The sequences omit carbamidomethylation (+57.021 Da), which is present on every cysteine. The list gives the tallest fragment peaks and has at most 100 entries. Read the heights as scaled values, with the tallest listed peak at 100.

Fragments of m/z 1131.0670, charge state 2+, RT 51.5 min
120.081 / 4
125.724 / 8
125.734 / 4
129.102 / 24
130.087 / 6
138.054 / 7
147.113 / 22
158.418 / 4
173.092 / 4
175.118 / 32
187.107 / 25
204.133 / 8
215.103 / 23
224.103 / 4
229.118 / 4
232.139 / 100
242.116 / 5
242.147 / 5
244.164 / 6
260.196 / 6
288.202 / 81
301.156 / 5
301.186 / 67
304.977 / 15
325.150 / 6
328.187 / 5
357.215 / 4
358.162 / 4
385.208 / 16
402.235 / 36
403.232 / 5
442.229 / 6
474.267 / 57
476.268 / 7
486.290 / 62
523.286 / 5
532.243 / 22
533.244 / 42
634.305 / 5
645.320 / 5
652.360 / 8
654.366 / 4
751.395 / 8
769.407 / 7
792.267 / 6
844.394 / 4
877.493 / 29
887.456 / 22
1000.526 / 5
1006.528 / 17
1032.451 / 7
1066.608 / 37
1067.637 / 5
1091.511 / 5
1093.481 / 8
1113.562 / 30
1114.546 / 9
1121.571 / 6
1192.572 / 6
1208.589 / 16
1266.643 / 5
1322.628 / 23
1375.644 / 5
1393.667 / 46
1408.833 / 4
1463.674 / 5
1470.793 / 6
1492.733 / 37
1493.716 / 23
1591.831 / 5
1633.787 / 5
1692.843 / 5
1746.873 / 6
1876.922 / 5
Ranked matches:
1. DVLGPSTVVANSDEPQHLTPGK, probability 99%
Precursor error: -6.2 ppm; Intensity explained: 38%; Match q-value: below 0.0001; Taxon: Mus musculus; Measured neutral mass: 2260.119 Da; Residues the ladder does not order: D1-V2, P5-S6, T7-V8, P15-L18
Marked peaks: 129.102 y1-H2O | 130.087 y1-NH3 | 147.113 y1 | 187.107 a2 | 204.133 y2 | 215.103 b2 | 301.186 y3 | 328.187 b3 | 357.215 a4 | 385.208 b4 | 402.235 y4 | 751.395 b8-H2O | 769.407 b8 | 877.493 y8 | 1006.528 y9 | 1121.571 y10 | 1208.589 y11 | 1322.628 y12 | 1375.644 y13-H2O | 1393.667 y13 | 1492.733 y14 | 1692.843 y16 | 1876.922 y18

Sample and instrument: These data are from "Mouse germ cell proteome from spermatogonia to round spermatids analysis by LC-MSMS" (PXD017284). The sample comes from Mus musculus. Recorded for this sample: material: male germ cells; fraction: fraction 1. Proteolytic enzyme: trypsin. Mass spectrometer: Q Exactive HF. Fragmentation method: HCD.